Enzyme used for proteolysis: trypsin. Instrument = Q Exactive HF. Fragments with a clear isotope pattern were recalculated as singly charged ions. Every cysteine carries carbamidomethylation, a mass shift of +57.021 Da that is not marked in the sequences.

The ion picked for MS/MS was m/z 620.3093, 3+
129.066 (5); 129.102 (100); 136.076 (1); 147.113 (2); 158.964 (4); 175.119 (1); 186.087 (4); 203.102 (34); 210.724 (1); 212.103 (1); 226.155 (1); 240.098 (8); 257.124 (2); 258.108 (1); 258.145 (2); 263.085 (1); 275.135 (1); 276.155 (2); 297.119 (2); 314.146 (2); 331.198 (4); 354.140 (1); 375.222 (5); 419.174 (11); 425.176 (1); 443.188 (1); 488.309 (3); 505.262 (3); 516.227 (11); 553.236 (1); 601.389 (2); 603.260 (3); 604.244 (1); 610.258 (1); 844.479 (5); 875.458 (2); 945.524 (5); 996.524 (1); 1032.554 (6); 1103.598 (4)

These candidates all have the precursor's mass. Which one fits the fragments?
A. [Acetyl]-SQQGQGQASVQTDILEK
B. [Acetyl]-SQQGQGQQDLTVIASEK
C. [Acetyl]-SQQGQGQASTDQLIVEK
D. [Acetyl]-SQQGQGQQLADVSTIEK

Answer: C, [Acetyl]-SQQGQGQASTDQLIVEK. Matched fragment ions of the b and y series: 7 for A, 5 for B, 11 for C and 5 for D.

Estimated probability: 99%
Annotation:
| m/z | ion |
|---|---|
| 147.113 | y(1) |
| 276.155 | y(2) |
| 375.222 | y(3) |
| 488.309 | y(4) |
| 601.389 | y(5) |
| 844.479 | y(7) |
| 945.524 | y(8) |
| 1032.554 | y(9) |
| 1103.598 | y(10) |
| 258.108 | b(2) |
| 443.188 | b(4) |
| 129.102 | y(1)-H2O |
| 258.145 | y(2)-H2O |
| 240.098 | b(2)-H2O |
| 425.176 | b(4)-H2O |
| 553.236 | b(5)-H2O |
| 610.258 | b(6)-H2O |